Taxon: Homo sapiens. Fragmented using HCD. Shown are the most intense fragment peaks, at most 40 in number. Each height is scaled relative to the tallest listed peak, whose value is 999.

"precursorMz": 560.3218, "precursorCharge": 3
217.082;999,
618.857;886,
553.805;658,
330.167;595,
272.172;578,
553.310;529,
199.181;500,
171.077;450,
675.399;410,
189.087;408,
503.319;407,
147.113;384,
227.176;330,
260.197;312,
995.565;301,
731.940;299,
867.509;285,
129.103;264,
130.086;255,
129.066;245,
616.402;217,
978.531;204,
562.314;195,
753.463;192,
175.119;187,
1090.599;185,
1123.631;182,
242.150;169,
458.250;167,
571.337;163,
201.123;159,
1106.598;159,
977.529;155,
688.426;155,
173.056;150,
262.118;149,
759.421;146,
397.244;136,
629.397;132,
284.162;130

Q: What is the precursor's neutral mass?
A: Applying (m/z − 1.00728) × 3 yields 1677.944 Da.

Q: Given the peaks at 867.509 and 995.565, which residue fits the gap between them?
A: Observed difference: 128.056. Matching residue: glutamine (Q). Residue mass: 128.059.

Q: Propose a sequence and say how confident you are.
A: TDLLIQQNHIGSVIK
Posterior probability: 0.99

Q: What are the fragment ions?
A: 129.103 is y1-H2O | 130.086 is y1-NH3 | 147.113 is y1 | 189.087 is a2 | 199.181 is int LL-CO | 217.082 is b2 | 227.176 is int LL | 242.150 is int IQ | 260.197 is y2 | 330.167 is b3 | 503.319 is y5 | 553.310 is y10-H2O²⁺ | 553.805 is y10-NH3²⁺ | 562.314 is y10²⁺ | 616.402 is y6 | 618.857 is y11²⁺ | 675.399 is y12²⁺ | 731.940 is y13²⁺ | 753.463 is y7 | 867.509 is y8 | 978.531 is y9-NH3 | 995.565 is y9 | 1106.598 is y10-NH3 | 1123.631 is y10

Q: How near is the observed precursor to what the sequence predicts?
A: Theoretical m/z 560.3211; mass error +1.3 ppm.

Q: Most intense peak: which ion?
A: The signal at m/z 217.082 is annotated b2: the first 2 residues (TD), charge 1+.

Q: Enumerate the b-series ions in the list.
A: b2 and b3.

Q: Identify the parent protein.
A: BRCA2 and CDKN1A-interacting protein (BCCIP, Q9P287), residues 93 to 107.